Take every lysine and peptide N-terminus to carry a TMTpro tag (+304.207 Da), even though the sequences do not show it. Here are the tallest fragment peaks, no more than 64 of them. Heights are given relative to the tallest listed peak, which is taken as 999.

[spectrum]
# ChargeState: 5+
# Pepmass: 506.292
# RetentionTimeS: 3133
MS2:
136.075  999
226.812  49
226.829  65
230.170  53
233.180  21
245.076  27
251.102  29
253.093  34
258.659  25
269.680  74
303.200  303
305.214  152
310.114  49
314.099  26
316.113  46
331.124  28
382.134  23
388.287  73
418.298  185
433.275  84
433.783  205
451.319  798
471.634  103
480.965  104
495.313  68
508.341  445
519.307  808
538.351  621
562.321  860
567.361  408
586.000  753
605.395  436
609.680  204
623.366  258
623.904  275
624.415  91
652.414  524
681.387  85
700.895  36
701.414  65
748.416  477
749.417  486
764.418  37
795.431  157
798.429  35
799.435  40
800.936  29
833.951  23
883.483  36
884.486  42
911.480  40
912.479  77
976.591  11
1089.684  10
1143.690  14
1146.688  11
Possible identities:
1. EKPAVLGHDEAAYSK | firm
PTMs: only the fixed ones
Bond coverage: 11 of 14
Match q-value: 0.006
Observed mass: 2526.424 Da
Residues the ladder does not order: E1-K2, P3-V5
Ion assignments:
  136.075 Imm-Y
  562.321 b10^3+
  519.307 b9^3+
  451.319 y1
  586.000 b11^3+
  538.351 y2
  652.414 b7^2+
  567.361 b5^2+
  623.904 b6^2+
  433.783 b2^2+
  609.680 b12^3+
  305.214 intact tag
  480.965 b8^3+
  269.680 y2^2+
  701.414 y3
  310.114 internal-GHD
  316.113 internal-DEA
  253.093 internal-HD
  251.102 internal-YS
  245.076 internal-DE
  382.134 internal-HDE

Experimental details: The proteins were cleaved with trypsin. Analysis was carried out on Orbitrap Fusion Lumos.